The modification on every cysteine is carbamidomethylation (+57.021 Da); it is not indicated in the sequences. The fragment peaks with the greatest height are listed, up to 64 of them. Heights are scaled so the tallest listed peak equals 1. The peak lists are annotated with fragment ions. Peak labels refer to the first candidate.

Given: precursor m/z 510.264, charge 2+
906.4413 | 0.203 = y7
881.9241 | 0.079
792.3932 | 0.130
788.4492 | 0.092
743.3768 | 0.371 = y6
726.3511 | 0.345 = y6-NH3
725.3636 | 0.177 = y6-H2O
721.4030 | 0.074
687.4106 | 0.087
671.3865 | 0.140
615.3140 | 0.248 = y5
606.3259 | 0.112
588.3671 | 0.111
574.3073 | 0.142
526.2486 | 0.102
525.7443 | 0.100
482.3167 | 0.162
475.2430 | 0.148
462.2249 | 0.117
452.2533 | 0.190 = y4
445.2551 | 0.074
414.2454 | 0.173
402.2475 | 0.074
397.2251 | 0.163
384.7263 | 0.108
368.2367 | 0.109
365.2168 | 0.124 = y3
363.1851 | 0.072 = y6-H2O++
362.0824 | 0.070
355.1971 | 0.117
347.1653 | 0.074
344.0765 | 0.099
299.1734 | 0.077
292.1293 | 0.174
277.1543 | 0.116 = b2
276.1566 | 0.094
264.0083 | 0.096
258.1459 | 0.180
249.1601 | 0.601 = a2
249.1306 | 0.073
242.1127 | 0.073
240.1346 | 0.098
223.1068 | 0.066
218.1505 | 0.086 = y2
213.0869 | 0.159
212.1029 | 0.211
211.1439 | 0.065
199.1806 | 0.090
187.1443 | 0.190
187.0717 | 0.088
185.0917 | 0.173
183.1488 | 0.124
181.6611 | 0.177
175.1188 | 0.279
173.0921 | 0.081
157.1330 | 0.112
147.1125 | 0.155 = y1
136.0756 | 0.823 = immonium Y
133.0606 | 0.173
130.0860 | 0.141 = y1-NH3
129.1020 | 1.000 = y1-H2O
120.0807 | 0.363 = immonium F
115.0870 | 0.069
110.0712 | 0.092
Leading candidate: LYQYSFAK, probability 0.99
Modified residues: none | Chemical formula: C50H70N10O13 | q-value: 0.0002 | Neutral mass: 1018.513 Da | Stretches of unproven order: none

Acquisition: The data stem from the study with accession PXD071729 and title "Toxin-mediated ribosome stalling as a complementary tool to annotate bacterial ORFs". This sample is of Mycobacterium tuberculosis H37Rv origin. Protease: trypsin. Measured on Orbitrap Eclipse.